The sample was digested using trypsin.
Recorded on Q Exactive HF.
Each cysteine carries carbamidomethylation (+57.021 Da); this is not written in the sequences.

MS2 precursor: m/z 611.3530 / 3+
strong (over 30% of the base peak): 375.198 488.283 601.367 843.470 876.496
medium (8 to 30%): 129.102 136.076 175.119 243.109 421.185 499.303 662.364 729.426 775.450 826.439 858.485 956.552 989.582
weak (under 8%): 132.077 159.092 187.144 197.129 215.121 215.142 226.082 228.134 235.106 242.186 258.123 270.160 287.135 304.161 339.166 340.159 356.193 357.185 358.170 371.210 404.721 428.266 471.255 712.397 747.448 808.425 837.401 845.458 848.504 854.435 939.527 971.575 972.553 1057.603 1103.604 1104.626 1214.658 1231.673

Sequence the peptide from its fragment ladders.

The precursor at m/z 611.3530 with charge 3+ has a neutral mass of 1831.037 Da.

y ladder as read from the C-terminus, with water plus a proton (19.018) as the base:
y1 175.119: +156.101 = R
y2 304.161: +129.042 = E
y3 375.198: +71.037 = A
y4 488.283: +113.085 = L/I
y5 601.367: +113.084 = L/I
y6 729.426: +128.059 = Q
y7 843.470: +114.044 = N
y8 956.552: +113.082 = L/I
y9 1057.603: +101.051 = T
Remainder from the last y ion to MH+: 774.44 = an unread stretch

b series, read from the N-terminus, starting from a proton (1.007):
b2 242.186: +241.179 = perhaps K + L/I (order unknown)
b3 428.266: +186.080 = W
b4 499.303: +71.037 = A
b5 662.364: +163.061 = Y
b6 775.450: +113.086 = L/I
b7 876.496: +101.046 = T
b8 989.582: +113.086 = L/I
b10 1231.673: +242.091 = perhaps N + Q (order unknown)

So far the sequence reads <gap 241.179>WAYLTLNQLLAER, with masses in place of the unread parts. Leu and Ile weigh the same, so both are written L.

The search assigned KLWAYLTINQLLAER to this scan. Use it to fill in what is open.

241.179 = KL (calculated 241.179)
Calculated mass 1831.036 Da; observed 1831.037 Da.

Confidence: secure
Fragment ions: 175.12 (y1), 304.16 (y2), 375.20 (y3), 488.28 (y4), 601.37 (y5), 729.43 (y6), 843.47 (y7), 956.55 (y8), 1057.60 (y9), 242.19 (b2), 428.27 (b3), 499.30 (b4), 662.36 (b5), 775.45 (b6), 876.50 (b7), 989.58 (b8), 1231.67 (b10), 287.14 (y2-NH3), 357.19 (y3-H2O), 358.17 (y3-NH3), 471.26 (y4-NH3), 712.40 (y6-NH3), 826.44 (y7-NH3), 939.53 (y8-NH3), 858.49 (b7-H2O), 971.58 (b8-H2O), 972.55 (b8-NH3), 1214.66 (b10-NH3), 848.50 (a7), 228.13 (int(IN)), 235.11 (int(AY)), 243.11 (int(NQ)), 258.12 (int(WA)), 356.19 (int(INQ)), 371.21 (int(LWA)), 421.19 (int(WAY)), 136.08 (imm Y), 159.09 (imm W)